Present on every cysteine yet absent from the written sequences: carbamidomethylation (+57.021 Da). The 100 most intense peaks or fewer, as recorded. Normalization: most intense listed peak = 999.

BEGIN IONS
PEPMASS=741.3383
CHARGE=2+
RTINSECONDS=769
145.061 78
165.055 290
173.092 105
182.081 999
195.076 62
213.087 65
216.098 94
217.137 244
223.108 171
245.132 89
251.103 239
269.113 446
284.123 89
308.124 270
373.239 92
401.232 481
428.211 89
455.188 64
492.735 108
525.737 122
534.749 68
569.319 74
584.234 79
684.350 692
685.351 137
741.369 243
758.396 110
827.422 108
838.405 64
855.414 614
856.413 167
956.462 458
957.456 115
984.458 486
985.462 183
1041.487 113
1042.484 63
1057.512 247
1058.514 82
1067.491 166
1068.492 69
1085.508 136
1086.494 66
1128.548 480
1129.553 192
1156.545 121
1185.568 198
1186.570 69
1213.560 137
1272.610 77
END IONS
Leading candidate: MLRPADGNETAGSY
Probability: 99%
Modified residues: none
Calculated mass: 1480.6616 Da
Precursor error: +0.3 ppm
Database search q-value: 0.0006
Measured neutral mass: 1480.662 Da
Fragment matches: {"182.081": "y1", "269.113": "y2", "245.132": "b2", "401.232": "b3", "569.319": "b5", "684.350": "b6", "855.414": "b8", "428.211": "b8++", "984.458": "b9", "492.735": "b9++", "1085.508": "b10", "1156.545": "b11", "1213.560": "b12", "251.103": "y2-H2O", "308.124": "y3-H2O", "1067.491": "b10-H2O", "217.137": "a2", "373.239": "a3", "827.422": "a8", "956.462": "a9", "1057.512": "a10", "1128.548": "a11", "1185.568": "a12", "145.061": "int. GS", "173.092": "int. TA", "216.098": "int. AGS", "284.123": "int. PAD", "455.188": "int. PADGN", "584.234": "int. PADGNE", "685.351": "b6 isotope", "856.413": "b8 isotope", "985.462": "b9 isotope", "1058.514": "a10 isotope", "1068.492": "b10-H2O isotope", "1129.553": "a11 isotope", "1186.570": "a12 isotope"}

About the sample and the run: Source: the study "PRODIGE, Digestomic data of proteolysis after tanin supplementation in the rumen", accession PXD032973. In terms of species, the sample is from Medicago x varia. The peptides under study were measured in the absence of a protease digestion step.